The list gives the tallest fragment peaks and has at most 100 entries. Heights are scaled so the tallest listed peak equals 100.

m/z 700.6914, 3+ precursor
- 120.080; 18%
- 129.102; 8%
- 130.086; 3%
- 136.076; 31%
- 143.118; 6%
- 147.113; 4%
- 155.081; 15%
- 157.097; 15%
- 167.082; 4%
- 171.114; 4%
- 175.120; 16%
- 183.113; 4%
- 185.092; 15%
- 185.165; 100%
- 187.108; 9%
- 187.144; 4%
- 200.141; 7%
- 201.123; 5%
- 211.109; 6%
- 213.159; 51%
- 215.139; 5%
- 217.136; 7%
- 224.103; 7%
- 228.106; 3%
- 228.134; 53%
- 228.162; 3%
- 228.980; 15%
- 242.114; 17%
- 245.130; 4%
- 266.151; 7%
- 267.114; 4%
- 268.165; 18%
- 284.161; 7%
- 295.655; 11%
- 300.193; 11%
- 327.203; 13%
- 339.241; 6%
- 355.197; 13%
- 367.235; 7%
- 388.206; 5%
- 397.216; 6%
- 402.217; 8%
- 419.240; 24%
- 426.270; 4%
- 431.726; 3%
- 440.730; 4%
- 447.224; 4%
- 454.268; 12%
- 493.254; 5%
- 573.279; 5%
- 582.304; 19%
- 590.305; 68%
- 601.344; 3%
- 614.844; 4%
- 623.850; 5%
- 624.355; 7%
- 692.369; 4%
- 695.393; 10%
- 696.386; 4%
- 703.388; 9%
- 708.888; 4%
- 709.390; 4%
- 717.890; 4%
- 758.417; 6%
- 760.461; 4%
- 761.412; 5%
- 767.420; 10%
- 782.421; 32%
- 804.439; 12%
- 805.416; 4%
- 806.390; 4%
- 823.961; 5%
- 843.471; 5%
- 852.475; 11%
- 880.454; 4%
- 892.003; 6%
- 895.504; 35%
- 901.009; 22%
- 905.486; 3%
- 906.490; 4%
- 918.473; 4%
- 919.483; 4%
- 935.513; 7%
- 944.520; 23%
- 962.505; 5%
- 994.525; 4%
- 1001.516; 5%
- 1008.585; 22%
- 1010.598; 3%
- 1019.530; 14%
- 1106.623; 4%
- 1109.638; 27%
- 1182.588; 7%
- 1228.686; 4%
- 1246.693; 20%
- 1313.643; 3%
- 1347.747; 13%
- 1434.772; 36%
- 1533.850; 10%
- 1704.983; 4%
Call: LNIPSVYMYGGTTLPGNFR (99%)
PTMs: none | Matched intensity: 28% | Bond coverage: 11 of 18 | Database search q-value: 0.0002
Assigned peaks: immonium F 120.080, immonium Y 136.076, y1 175.120, a2 200.141, b2-NH3 211.109, b2 228.134, int(PSV-H2O) 266.151, int(LPG) 268.165, int(PSV) 284.161, y5²⁺ 295.655, int(PSVY) 447.224, y4 493.254, y5-NH3 573.279, y5 590.305, y6 703.388, y7 804.439, y8 905.486, y8 13C 906.490, b8 918.473, b8 13C 919.483, y9 962.505, y10-H2O 1001.516, y10 1019.530, y11 1182.588, y12 1313.643

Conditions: Sample conditions: organism: Metallosphaera javensis; material: whole cells; treatment: none (host monoculture). The protease here was trypsin. Acquired on Orbitrap Exploris 480 with HCD.